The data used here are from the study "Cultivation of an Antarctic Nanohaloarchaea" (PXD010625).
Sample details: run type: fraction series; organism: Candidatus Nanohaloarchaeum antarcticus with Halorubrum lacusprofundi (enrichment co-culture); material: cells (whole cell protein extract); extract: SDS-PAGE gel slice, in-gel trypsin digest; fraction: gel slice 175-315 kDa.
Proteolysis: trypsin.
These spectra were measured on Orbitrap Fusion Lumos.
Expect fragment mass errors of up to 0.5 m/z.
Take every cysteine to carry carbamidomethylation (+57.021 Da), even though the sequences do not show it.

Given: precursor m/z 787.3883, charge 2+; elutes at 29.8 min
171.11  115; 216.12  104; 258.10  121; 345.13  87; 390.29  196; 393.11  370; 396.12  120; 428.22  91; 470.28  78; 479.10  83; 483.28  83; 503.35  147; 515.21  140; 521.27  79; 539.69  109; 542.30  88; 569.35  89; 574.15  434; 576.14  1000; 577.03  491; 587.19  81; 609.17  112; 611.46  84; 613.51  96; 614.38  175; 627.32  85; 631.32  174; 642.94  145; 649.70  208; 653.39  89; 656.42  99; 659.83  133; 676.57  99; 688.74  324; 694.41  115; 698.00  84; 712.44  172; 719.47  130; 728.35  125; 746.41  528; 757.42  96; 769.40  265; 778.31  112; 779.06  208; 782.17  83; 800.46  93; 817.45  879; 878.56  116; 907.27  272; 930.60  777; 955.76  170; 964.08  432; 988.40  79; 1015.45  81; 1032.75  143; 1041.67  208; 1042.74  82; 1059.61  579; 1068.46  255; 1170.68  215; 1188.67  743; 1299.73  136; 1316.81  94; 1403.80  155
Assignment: GLSQEELADQLNEK (99%)
Chemical formula: C65H108N18O27; Mass error: -0.7 ppm; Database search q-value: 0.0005; Precursor neutral mass: 1572.762 Da; Order not fixed by the main ion series: G1-L2, N12-K14
Fragment ions: 817.45 y7 | 930.60 y8 | 1188.67 y10 | 1059.61 y9 | 746.41 y6 | 1170.68 y10-H2O | 390.29 y3 | 614.38 y5-NH3 | 631.32 y5 | 1403.80 y12 | 503.35 y4 | 515.21 b5 | 258.10 b3 | 171.11 b2 | 778.31 precursor-H2O(2+) | 757.42 b7 | 1316.81 y11 | 800.46 y7-NH3 or a8 | 627.32 b6-NH3 | 521.27 y9-H2O(2+)